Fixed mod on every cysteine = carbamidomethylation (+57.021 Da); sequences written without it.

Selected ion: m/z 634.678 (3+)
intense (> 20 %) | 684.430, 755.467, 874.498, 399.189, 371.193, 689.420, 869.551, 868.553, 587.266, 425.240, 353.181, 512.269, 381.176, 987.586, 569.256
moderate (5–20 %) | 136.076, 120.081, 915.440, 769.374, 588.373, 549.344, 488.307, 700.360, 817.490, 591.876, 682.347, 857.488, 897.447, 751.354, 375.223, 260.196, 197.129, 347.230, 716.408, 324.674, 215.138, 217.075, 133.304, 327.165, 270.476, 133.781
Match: TPASETLSQLGQTLQSLK (prob. 98%)
Formula: C81H140N22O30; Share of listed intensity explained: 33%; Backbone bonds with an ion: 9 of 17; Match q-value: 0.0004; Source protein: Neuronal pentraxin-1 (Nptx1, P47971); Location: 124-141; Observed mass: 1901.012 Da
Ions assigned:
260.20	y2
347.23	y3
588.37	y5
689.42	y6
817.49	y7
874.50	y8
987.59	y9
587.27	b6
700.36	b7
915.44	b9
857.49	y8-NH3
569.26	b6-H2O
682.35	b7-H2O
769.37	b8-H2O
897.45	b9-H2O

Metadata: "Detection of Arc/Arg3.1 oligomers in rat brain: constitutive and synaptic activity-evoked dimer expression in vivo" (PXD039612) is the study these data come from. The material is from Rattus norvegicus. Protein cleavage by trypsin. Acquired on Orbitrap Exploris 480 with HCD.